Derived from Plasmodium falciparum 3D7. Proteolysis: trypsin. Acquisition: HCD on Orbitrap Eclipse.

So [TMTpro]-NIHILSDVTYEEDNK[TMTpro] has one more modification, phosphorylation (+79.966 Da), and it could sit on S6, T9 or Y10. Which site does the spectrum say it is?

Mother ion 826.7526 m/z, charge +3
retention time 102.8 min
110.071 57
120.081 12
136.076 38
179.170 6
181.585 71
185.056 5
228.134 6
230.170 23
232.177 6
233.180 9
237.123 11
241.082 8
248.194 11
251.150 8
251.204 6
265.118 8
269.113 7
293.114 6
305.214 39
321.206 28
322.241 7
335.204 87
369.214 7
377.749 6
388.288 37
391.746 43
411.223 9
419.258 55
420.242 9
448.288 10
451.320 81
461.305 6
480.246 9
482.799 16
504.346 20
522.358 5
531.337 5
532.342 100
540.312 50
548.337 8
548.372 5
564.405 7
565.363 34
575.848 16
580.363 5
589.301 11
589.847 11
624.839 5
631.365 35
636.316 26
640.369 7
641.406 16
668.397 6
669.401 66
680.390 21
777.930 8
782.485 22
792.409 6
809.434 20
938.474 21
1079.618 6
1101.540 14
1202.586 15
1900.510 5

The observation of b7^2 at 589.301 and y7 at 1202.586 is consistent with S6 and inconsistent with T9. When tested against b7^2 at 589.301, y6 at 1101.540 and y7 at 1202.586, the placement at S6 holds and the placement at Y10 does not. The peptide is [TMTpro]-NIHILS[Phospho]DVTYEEDNK[TMTpro]; the site is S6.

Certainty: 0.99
Fragment annotation:
110.071,imm. H
136.076,imm. Y
237.123,TY-CO internal
251.150,IH internal
265.118,TY internal
293.114,YE internal
305.214,intact tag
335.204,b3^2
391.746,b4^2
419.258,b1
448.288,b5^2
451.320,y1
482.799,b6-H3PO4^2
504.346,a2
532.342,b2
540.312,b7-H3PO4^2
548.337,y2-NH3
565.363,y2
589.301,b7^2
589.847,b8-H3PO4^2
640.369,b9-H3PO4^2
641.406,a3
669.401,b3
680.390,y3
782.485,b4
792.409,y4-NH3
809.434,y4
938.474,y5
1079.618,b7-H3PO4
1101.540,y6
1202.586,y7